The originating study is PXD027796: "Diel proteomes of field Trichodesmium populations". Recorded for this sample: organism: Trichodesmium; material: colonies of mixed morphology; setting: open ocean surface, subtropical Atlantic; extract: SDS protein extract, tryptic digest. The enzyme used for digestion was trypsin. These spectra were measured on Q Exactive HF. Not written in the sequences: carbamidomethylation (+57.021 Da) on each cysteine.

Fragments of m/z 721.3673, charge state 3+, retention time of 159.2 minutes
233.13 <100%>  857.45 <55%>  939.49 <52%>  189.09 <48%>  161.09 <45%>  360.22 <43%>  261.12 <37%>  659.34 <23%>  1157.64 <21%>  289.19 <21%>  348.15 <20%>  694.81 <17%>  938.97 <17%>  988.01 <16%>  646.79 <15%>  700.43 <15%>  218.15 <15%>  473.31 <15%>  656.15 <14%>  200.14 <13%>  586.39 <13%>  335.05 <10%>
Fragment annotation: [(218.15, "y2"), (289.19, "y3"), (360.22, "y4"), (473.31, "y5"), (586.39, "y6"), (700.43, "y7"), (1157.64, "y12"), (857.45, "y17^2"), (938.97, "y18^2"), (189.09, "b2"), (200.14, "y2-H2O"), (161.09, "a2"), (233.13, "internal-PY-CO"), (261.12, "internal-PY"), (348.15, "internal-SPY")]
First choice: TSPYSFQGHGESALNLLAAAK
Confidence in the match: confident, 99%
Runners-up: none
PTMs: none | Formula: C96H148N26O31 | Calculated mass: 2161.0804 Da | Precursor error: -0.1 ppm | Intensity explained: 76% | Bonds covered: 10 of 20 | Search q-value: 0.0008